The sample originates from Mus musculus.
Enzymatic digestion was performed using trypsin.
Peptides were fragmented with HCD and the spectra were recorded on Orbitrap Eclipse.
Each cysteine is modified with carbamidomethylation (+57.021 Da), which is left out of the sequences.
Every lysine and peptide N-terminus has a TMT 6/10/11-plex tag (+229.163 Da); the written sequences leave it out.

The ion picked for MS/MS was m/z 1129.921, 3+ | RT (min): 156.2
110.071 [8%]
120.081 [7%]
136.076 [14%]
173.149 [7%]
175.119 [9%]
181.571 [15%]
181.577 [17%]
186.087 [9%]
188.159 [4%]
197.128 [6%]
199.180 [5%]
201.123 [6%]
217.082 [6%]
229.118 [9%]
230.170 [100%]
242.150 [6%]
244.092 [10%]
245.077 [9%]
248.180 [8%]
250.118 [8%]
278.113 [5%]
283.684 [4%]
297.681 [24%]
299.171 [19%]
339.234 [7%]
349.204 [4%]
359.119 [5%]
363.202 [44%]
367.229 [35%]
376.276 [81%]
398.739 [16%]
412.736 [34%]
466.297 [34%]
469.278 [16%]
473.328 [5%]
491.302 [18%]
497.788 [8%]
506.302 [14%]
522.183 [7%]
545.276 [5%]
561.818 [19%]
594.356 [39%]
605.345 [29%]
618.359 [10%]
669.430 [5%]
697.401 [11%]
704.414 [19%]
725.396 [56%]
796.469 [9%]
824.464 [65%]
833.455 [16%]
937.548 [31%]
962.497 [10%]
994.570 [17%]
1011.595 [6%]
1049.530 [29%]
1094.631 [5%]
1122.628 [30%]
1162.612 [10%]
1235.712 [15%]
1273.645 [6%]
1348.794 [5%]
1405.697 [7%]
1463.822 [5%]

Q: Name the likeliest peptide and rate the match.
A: HVQMVLGQLIDENYLDQLSEEVNDK
Chance of being right: 99%

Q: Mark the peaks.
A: y1 = 376.276, y2 = 491.302, y3 = 605.345, y4 = 704.414, y5 = 833.455, y6 = 962.497, y7 = 1049.530, y8 = 1162.612, y10 = 1405.697, b1 = 367.229, b2 = 466.297, b3 = 594.356, b3^2+ = 297.681, b4 = 725.396, b4^2+ = 363.202, b5 = 824.464, b5^2+ = 412.736, b6 = 937.548, b6^2+ = 469.278, b7 = 994.570, b7^2+ = 497.788, b8 = 1122.628, b8^2+ = 561.818, b9 = 1235.712, b9^2+ = 618.359, b10 = 1348.794, b11 = 1463.822, y9-NH3 = 1273.645, a1 = 339.234, a4 = 697.401, a5 = 796.469, a8 = 1094.631, internal-GQ = 186.087, internal-LS = 201.123, internal-SE = 217.082, internal-ID = 229.118, internal-QL = 242.150, internal-EN = 244.092, internal-DE = 245.077, internal-NY-CO = 250.118, internal-NY = 278.113, internal-LGQ = 299.171, internal-DEN = 359.119, internal-DENY = 522.183, immonium H = 110.071, immonium Y = 136.076, cleaved tag = 230.170